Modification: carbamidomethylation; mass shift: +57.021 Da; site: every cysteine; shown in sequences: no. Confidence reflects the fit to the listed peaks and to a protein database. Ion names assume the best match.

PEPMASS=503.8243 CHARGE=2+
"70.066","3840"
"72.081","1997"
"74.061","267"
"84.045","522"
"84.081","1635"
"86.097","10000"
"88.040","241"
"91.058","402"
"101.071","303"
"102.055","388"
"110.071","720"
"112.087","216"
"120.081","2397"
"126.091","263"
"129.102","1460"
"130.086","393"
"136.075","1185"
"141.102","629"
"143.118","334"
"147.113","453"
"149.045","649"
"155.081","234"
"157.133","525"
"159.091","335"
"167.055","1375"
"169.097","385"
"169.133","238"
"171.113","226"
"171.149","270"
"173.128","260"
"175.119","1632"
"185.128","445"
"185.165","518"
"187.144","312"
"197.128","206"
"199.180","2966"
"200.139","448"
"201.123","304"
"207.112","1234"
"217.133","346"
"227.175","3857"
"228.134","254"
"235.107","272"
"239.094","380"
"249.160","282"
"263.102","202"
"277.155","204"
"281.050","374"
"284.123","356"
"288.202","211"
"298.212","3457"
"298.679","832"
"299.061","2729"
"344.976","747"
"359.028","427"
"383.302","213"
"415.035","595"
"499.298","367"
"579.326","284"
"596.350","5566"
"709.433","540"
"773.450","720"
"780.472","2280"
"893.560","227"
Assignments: 70.066 immonium P; 86.097 immonium L/I; 112.087 immonium R-NH3; 143.118 int GI-CO; 155.081 int PG; 157.133 int LA-CO; 171.113 int GI; 175.119 y1; 185.128 int LA; 199.180 a2; 227.175 b2; 288.202 y2; 298.212 b3; 298.679 y6++; 499.298 y5; 579.326 y6-NH3; 596.350 y6; 709.433 y7; 780.472 y8; 893.560 y9
Peptide matches:
- ILALPGPGIR (prob. 99%)
Modified residues: none
Formula: C47H83N13O11
Monoisotopic mass: 1005.6335 Da
Precursor error: +0.5 ppm
Share of listed intensity explained: 58%
Protein: FeoA (Moth_1183, Q2RJ92)
Protein positions: 14-23
Species: Moorella thermoacetica

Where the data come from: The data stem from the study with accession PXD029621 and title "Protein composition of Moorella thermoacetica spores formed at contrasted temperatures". Taxonomy: Moorella thermoacetica ATCC 39073. Recorded for this sample: strain: ATCC 39073; material: spores; treatment: sporulation at 55 °C; medium: meat liver agar; extract: total spore protein extract. Protease: trypsin. The spectra come from Exactive Plus, and fragmentation was by HCD.